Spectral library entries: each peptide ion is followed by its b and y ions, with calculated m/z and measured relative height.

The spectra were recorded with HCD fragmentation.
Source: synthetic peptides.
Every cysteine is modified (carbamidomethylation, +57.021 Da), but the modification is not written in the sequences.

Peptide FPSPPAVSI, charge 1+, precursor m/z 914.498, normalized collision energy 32
1. '219.134': 2 y2+
2. '245.128': 7 b2+
3. '318.202': 1 y3+
4. '332.160': 5 b3+
5. '429.213': 6 b4+
6. '486.292': 10 y5+
7. '583.345': 100 y6+
8. '597.303': 7 b6+
9. '670.377': 2 y7+
10. '696.372': 12 b7+
11. '767.430': 3 y8+
12. '783.404': 2 b8+

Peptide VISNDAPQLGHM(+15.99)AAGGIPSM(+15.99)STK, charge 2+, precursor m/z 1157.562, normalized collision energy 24
1. '666.313': 100 y6+
2. '857.916': 60 y17++
3. '893.440': 100 y9+
4. '1051.486': 20 y21++
5. '1376.630': 20 y14+
6. '1648.811': 60 b17+
7. '1714.825': 20 y17+

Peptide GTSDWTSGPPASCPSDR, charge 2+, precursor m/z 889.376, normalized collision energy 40
1. '159.076': 36 b2+
2. '175.119': 100 y1+
3. '246.108': 5 b3+
4. '290.146': 9 y2+
5. '361.135': 17 b4+
6. '377.178': 3 y3+
7. '445.195': 10 y8++
8. '474.231': 77 y4+
9. '493.722': 12 y9++
10. '547.215': 5 b5+
11. '634.261': 22 y5+
12. '721.293': 35 y6+
13. '792.316': 21 b8+
14. '889.383': 61 y8+
15. '986.436': 78 y9+
16. '1043.458': 74 y10+
17. '1130.490': 88 y11+
18. '1231.537': 52 y12+
19. '1417.616': 6 y13+

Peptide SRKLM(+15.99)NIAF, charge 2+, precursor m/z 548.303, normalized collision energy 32
1. '166.086': 100 y1+
2. '237.123': 57 y2+
3. '244.140': 24 b2+
4. '316.681': 10 b5++
5. '373.703': 48 b6++
6. '430.245': 90 b7++
7. '465.763': 33 b8++
8. '485.319': 19 b4+
9. '632.355': 48 b5+
10. '746.398': 62 b6+
11. '859.482': 24 b7+
12. '930.519': 19 b8+

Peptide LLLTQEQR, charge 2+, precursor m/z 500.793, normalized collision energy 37
1. '175.119': 21 y1+
2. '227.175': 46 b2+
3. '303.178': 15 y2+
4. '331.167': 2 y5++
5. '340.259': 1 b3+
6. '432.220': 12 y3+
7. '560.279': 26 y4+
8. '661.326': 78 y5+
9. '774.410': 100 y6+
10. '887.495': 16 y7+

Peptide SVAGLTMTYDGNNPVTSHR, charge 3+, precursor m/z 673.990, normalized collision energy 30
1. '175.119': 21 y1+
2. '187.108': 89 b2+
3. '258.145': 15 b3+
4. '312.178': 15 y2+
5. '315.166': 18 b4+
6. '348.693': 9 y6++
7. '399.210': 26 y3+
8. '428.250': 4 b5+
9. '491.247': 12 y9++
10. '500.258': 47 y4+
11. '529.298': 3 b6+
12. '599.326': 12 y5+
13. '630.292': 23 y11++
14. '680.816': 49 y12++
15. '696.379': 72 y6+
16. '746.336': 43 y13++
17. '796.860': 67 y14++
18. '810.422': 18 y7+
19. '853.402': 18 y15++
20. '881.912': 35 y16++
21. '917.431': 100 y17++
22. '924.465': 9 y8+
23. '981.486': 46 y9+
24. '1096.513': 48 y10+
25. '1259.576': 32 y11+
26. '1360.624': 25 y12+
27. '1491.665': 2 y13+

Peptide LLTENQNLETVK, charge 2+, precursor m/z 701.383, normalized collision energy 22
1. '147.113': 15 y1+
2. '227.175': 44 b2+
3. '246.181': 7 y2+
4. '328.223': 15 b3+
5. '347.229': 19 y3+
6. '457.266': 7 b4+
7. '473.254': 4 y8++
8. '476.271': 19 y4+
9. '571.309': 4 b5+
10. '588.299': 100 y10++
11. '589.356': 7 y5+
12. '644.841': 19 y11++
13. '699.367': 4 b6+
14. '703.398': 19 y6+
15. '831.457': 11 y7+
16. '926.494': 4 b8+
17. '945.500': 37 y8+
18. '1055.537': 4 b9+
19. '1074.543': 22 y9+
20. '1175.590': 63 y10+

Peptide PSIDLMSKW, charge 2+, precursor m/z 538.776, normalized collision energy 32
1. '185.092': 31 b2+
2. '205.097': 48 y1+
3. '276.136': 1 y4++
4. '298.176': 4 b3+
5. '333.192': 100 y2+
6. '413.203': 29 b4+
7. '420.224': 20 y3+
8. '526.287': 17 b5+
9. '551.265': 11 y4+
10. '657.328': 4 b6+
11. '664.349': 12 y5+
12. '744.360': 5 b7+
13. '779.376': 19 y6+
14. '872.455': 6 b8+
15. '892.460': 17 y7+
16. '979.492': 30 y8+

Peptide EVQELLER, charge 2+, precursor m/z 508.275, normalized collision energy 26
1. '175.119': 18 y1+
2. '229.118': 15 b2+
3. '265.668': 4 y4++
4. '304.162': 47 y2+
5. '357.177': 7 b3+
6. '394.219': 20 y6++
7. '417.246': 81 y3+
8. '443.753': 4 y7++
9. '486.219': 4 b4+
10. '530.330': 65 y4+
11. '599.304': 2 b5+
12. '659.372': 100 y5+
13. '787.431': 93 y6+
14. '886.499': 2 y7+

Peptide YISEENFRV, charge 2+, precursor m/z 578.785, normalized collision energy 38
1. '118.086': 1 y1+
2. '274.187': 2 y2+
3. '277.155': 6 b2+
4. '364.187': 2 b3+
5. '421.256': 4 y3+
6. '535.299': 11 y4+
7. '664.341': 15 y5+
8. '793.384': 9 y6+
9. '880.416': 100 y7+
10. '993.500': 8 y8+

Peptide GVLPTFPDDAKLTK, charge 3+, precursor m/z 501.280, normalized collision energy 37
1. '147.113': 19 y1+
2. '157.097': 52 b2+
3. '248.160': 18 y2+
4. '270.181': 11 b3+
5. '280.692': 13 y5++
6. '338.205': 4 y6++
7. '361.245': 19 y3+
8. '395.719': 2 y7++
9. '444.245': 75 y8++
10. '489.340': 15 y4+
11. '517.779': 19 y9++
12. '560.377': 22 y5+
13. '568.303': 2 y10++
14. '616.830': 8 y11++
15. '675.404': 21 y6+
16. '790.430': 25 y7+
17. '887.483': 100 y8+
18. '1034.552': 26 y9+
19. '1135.599': 14 y10+

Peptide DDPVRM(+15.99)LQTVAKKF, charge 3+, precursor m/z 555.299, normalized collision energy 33
1. '166.086': 77 y1+
2. '231.061': 99 b2+
3. '247.160': 3 y4++
4. '294.181': 100 y2+
5. '296.694': 12 y5++
6. '328.114': 15 b3+
7. '347.218': 18 y6++
8. '365.663': 19 b6++
9. '411.248': 4 y7++
10. '422.276': 26 y3+
11. '427.182': 3 b4+
12. '467.790': 3 y8++
13. '486.234': 9 b8++
14. '493.313': 53 y4+
15. '536.758': 7 b9++
16. '541.307': 4 y9++
17. '583.283': 5 b5+
18. '592.382': 24 y5+
19. '619.358': 14 y10++
20. '668.892': 12 y11++
21. '693.429': 43 y6+
22. '717.419': 58 y12++
23. '730.319': 15 b6+
24. '749.906': 4 b13++
25. '821.488': 5 y7+
26. '843.403': 14 b7+
27. '934.572': 1 y8+
28. '971.461': 4 b8+
29. '1072.509': 3 b9+

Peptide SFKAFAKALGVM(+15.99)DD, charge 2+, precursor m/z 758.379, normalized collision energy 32
1. '134.045': 13 y1+
2. '235.108': 25 b2+
3. '249.072': 22 y2+
4. '363.203': 15 b3+
5. '396.107': 86 y3+
6. '434.240': 100 b4+
7. '495.176': 9 y4+
8. '552.197': 14 y5+
9. '581.308': 25 b5+
10. '634.347': 14 b12++
11. '641.329': 50 y12++
12. '652.345': 29 b6+
13. '665.281': 31 y6+
14. '691.860': 13 b13++
15. '736.318': 21 y7+
16. '780.440': 9 b7+
17. '851.477': 15 b8+
18. '864.413': 25 y8+
19. '935.450': 38 y9+
20. '964.561': 28 b9+
21. '1021.583': 11 b10+
22. '1082.519': 53 y10+
23. '1120.651': 34 b11+
24. '1153.556': 66 y11+
25. '1281.651': 19 y12+

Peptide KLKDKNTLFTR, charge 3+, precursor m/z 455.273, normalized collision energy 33
1. '175.119': 49 y1+
2. '242.186': 10 b2+
3. '276.167': 17 y2+
4. '364.227': 4 b6++
5. '414.751': 6 b7++
6. '423.235': 100 y3+
7. '440.256': 6 y7++
8. '485.308': 8 b4+
9. '497.769': 6 y8++
10. '536.319': 49 y4+
11. '561.817': 33 y9++
12. '613.403': 5 b5+
13. '618.359': 26 y10++
14. '637.367': 51 y5+
15. '751.410': 28 y6+
16. '879.505': 11 y7+
17. '994.532': 22 y8+